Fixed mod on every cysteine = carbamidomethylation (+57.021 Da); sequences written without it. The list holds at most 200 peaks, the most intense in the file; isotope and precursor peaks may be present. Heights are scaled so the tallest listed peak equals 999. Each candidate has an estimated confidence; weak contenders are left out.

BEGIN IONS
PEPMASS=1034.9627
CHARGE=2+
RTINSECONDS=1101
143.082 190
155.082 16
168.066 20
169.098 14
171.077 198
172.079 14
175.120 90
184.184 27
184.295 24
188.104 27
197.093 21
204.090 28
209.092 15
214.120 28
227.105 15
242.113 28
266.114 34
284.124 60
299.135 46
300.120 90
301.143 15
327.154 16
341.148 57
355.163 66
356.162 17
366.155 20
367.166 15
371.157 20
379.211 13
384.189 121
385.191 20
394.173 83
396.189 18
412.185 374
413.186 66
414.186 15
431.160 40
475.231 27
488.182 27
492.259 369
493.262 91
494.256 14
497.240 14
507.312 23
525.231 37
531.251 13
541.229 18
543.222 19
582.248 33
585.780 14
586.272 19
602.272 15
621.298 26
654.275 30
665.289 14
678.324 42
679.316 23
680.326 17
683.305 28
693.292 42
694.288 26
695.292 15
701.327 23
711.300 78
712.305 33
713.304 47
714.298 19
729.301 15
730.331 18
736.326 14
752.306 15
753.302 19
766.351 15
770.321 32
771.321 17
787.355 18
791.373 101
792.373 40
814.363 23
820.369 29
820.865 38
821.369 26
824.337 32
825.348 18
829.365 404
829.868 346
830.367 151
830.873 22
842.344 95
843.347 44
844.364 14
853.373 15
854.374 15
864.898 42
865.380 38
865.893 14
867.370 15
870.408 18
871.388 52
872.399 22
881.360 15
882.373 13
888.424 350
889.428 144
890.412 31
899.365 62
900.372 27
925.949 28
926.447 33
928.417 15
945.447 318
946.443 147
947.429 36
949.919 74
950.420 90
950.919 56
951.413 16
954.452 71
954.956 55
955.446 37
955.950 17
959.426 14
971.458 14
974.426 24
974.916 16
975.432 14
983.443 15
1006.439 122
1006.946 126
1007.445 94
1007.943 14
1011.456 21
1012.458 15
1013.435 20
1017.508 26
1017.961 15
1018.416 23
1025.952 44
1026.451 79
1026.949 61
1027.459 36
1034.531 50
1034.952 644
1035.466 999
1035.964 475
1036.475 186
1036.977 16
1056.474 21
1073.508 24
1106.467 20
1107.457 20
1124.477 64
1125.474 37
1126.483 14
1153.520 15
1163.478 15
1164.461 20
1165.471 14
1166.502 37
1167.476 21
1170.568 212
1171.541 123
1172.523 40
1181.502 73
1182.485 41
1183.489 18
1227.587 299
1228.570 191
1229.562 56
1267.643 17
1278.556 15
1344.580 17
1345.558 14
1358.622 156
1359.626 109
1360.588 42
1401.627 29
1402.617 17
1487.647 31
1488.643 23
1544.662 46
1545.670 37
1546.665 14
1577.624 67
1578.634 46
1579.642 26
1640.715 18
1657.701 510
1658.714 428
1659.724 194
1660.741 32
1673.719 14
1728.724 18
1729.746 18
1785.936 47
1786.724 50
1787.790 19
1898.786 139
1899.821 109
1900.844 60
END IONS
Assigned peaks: a2 (143.08), internal GP (155.08), b2 (171.08), b2 isotope (172.08), y1 (175.12), internal P[Oxidation]P[Oxidation] (227.11), internal P[Oxidation]GA (242.11), b3-H2O (266.11), b3 (284.12), internal GAP[Oxidation]G (299.14), internal P[Oxidation]GE (300.12), b4 (341.15), internal P[Oxidation]P[Oxidation]GA (355.16), internal P[Oxidation]P[Oxidation]GA isotope (356.16), internal AP[Oxidation]GE (371.16), y3 (379.21), a5 (384.19), a5 isotope (385.19), b5-H2O (394.17), internal QGPP[Oxidation] (396.19), b5 (412.19), b5 isotope (413.19), b5 2nd isotope (414.19), internal P[Oxidation]GEM (431.16), y4-NH3 (475.23), internal P[Oxidation]GEMG (488.18), y4 (492.26), y4 isotope (493.26), a6 (497.24), b6 (525.23), internal P[Oxidation]GAP[Oxidation]GE (541.23), b7 (582.25), y11 2+ (585.78), y5 (621.30), y6 (678.32), a8 (683.31), b8-H2O (693.29), b8 (711.30), b8 isotope (712.31), y7 (791.37), y7 isotope (792.37), y16-H2O 2+ (820.37), y16-NH3 2+ (820.87), y16-NH3 2+ isotope (821.37), b9-H2O (824.34), y16 2+ (829.37), y16 2+ isotope (829.87), y16 2+ 2nd isotope (830.37), y16 2+ 3rd isotope (830.87), b9 (842.34), b9 isotope (843.35), y17 2+ (864.90), y8-H2O (870.41), y8-NH3 (871.39), y8-NH3 isotope (872.40), b10-H2O (881.36), y8 (888.42), y8 isotope (889.43), b10 (899.37), b10 isotope (900.37), y9-NH3 (928.42), y9 (945.45), y9 isotope (946.44), y19 2+ (949.92), y19 2+ isotope (950.42), y19 2+ 2nd isotope (950.92), y19 2+ 3rd isotope (951.41), y20 2+ (1006.44), y20 2+ isotope (1006.95), y20 2+ 2nd isotope (1007.45), y20 2+ 3rd isotope (1007.94), precursor-H2O 2+ (1025.95), precursor-NH3 2+ (1026.45), precursor-NH3 2+ isotope (1026.95), precursor-NH3 2+ 2nd isotope (1027.46), y10-NH3 (1056.47), y10 (1073.51), b12-H2O (1106.47), b12-NH3 (1107.46), b12 (1124.48), b12 isotope (1125.47), b12 2nd isotope (1126.48), y11-NH3 (1153.52), b13-H2O (1163.48), b13-NH3 (1164.46), b13-NH3 isotope (1165.47), y11 (1170.57), b13 (1181.50), y12 (1227.59), b14 (1278.56), y13 (1358.62), y13 isotope (1359.63), y14 (1487.65), y14 isotope (1488.64), y15 (1544.66), y15 isotope (1545.67), y15 2nd isotope (1546.67), b17 (1577.62), b17 isotope (1578.63), b17 2nd isotope (1579.64), y16-NH3 (1640.72), y16 (1657.70), y16 isotope (1658.71), y16 2nd isotope (1659.72)
First choice: GP[Oxidation]P[Oxidation]GAP[Oxidation]GEMGPQGPP[Oxidation]GEP[Oxidation]GFR
Probability correct: 75%
Alternatives: other [25%]
Neutral mass: 2067.911 Da

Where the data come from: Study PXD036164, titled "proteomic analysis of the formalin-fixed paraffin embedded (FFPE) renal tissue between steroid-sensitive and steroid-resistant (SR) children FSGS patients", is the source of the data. The biological material was derived from Homo sapiens. Conditions of this sample: material: kidney biopsy, formalin-fixed paraffin-embedded; clinical group: focal segmental glomerulosclerosis (children). Digested with trypsin. Instrument = Q Exactive HF; fragmentation = HCD.